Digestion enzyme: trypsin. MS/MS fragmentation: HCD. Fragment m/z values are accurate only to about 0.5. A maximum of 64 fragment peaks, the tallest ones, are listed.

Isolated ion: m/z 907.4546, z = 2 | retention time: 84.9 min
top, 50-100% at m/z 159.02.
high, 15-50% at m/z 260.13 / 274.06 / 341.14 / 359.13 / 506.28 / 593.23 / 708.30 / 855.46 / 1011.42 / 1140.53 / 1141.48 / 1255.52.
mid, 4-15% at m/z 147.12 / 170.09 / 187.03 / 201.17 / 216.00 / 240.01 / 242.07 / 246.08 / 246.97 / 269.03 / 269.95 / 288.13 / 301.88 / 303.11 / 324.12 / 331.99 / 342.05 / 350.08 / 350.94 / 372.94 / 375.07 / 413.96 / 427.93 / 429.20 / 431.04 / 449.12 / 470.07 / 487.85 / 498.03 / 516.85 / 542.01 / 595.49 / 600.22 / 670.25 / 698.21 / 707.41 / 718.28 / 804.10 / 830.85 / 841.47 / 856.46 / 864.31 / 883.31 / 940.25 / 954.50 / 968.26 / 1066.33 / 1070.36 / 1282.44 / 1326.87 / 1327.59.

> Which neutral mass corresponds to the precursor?
1812.895 Da, obtained as 2 × (m/z − 1.00728).

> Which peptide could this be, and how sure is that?
1. LSWTADEGVFDSFVLK [0.99]

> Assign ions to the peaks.
y1+: 147.12
immonium W: 159.02
b2+: 201.17
y2-H2O+: 242.07
y2+: 260.13
y3-H2O+: 341.14
a3+ or y3+: 359.13
y4+: 506.28
y5+: 593.23
y6+: 708.30
y7+: 855.46
y7+ isotope: 856.46
y8+: 954.50
y9+: 1011.42
y10+: 1140.53
y10+ isotope: 1141.48
y11+: 1255.52

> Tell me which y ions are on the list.
y1, y2, y4, y5, y6, y7, y8, y9, y10 and y11.

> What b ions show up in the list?
b2.